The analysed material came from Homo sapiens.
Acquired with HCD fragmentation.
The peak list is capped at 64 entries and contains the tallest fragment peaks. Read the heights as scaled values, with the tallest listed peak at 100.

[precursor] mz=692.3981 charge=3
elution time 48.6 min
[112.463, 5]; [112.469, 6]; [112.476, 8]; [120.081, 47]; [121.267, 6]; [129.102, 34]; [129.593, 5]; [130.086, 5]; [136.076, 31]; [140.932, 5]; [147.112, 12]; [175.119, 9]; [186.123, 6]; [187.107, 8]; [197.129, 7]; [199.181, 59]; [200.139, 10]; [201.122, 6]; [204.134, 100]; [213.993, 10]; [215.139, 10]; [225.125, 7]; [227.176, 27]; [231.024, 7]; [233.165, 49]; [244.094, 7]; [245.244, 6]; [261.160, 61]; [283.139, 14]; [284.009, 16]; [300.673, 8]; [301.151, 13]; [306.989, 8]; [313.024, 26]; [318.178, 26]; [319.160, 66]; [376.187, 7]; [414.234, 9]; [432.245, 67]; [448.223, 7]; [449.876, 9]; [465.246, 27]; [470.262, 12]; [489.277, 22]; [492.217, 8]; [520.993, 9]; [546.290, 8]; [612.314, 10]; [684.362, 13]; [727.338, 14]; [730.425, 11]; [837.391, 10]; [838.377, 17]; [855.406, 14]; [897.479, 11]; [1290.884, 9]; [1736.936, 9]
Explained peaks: 204.134 (y2) | 120.081 (imm. F) | 129.102 (y1-H2O) | 465.246 (y4) | 318.178 (y3) | 838.377 (y7-NH3) | 727.338 (y6) | 855.406 (y7) | 301.151 (y3-NH3) | 470.262 (LLQD internal) | 147.112 (y1) | 837.391 (y7-H2O) | 612.314 (y5) | 187.107 (y2-NH3) | 448.223 (y4-NH3) | 186.123 (y2-H2O) | 130.086 (y1-NH3)
Call: [+43.0058]-TRIPKVQKLLQDFFNGK
ID confidence: 85%
PTMs: carbamylation on the N-terminus
Elemental formula: C95H155N27O25
Monoisotopic mass: 2074.1687 Da
Intensity explained: 35%
Taxon: Homo sapiens
Measured neutral mass: 2074.172 Da